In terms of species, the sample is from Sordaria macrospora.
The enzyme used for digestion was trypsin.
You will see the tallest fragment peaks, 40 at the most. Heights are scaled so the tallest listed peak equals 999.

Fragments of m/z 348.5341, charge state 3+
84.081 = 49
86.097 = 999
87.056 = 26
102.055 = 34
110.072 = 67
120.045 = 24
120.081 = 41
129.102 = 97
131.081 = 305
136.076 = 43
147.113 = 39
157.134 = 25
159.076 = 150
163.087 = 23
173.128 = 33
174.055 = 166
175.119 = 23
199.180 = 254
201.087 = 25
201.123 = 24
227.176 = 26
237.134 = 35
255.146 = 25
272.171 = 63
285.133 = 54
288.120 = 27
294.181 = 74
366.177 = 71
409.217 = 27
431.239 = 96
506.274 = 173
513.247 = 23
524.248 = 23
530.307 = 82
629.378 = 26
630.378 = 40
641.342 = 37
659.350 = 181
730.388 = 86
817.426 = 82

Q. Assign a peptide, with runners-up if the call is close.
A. LISAEVHFK (0.99)

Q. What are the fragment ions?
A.
| m/z | ion |
|---|---|
| 84.081 | imm(K-17) |
| 86.097 | imm(L/I) |
| 102.055 | imm(E) |
| 110.072 | imm(H) |
| 120.081 | imm(F) |
| 129.102 | y1-18 |
| 131.081 | int(SA-28) |
| 147.113 | y1 |
| 159.076 | int(SA) |
| 173.128 | int(IS-28) |
| 199.180 | a2 |
| 201.087 | int(AE) |
| 201.123 | int(IS) |
| 227.176 | b2 |
| 237.134 | int(VH) |
| 285.133 | int(HF) |
| 288.120 | int(SAE) |
| 294.181 | y2 |
| 366.177 | int(EVH) |
| 409.217 | y7^2 |
| 431.239 | y3 |
| 513.247 | int(EVHF) |
| 530.307 | y4 |
| 641.342 | y5-18 |
| 659.350 | y5 |
| 730.388 | y6 |
| 817.426 | y7 |

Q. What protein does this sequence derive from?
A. Dihydroneopterin aldolase/epimerase domain-containing protein (SMACR_04808, A0A8S8ZRG6), residues 50 to 58.

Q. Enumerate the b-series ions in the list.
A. b2.

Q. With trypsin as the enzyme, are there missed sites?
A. Missed cleavages: none.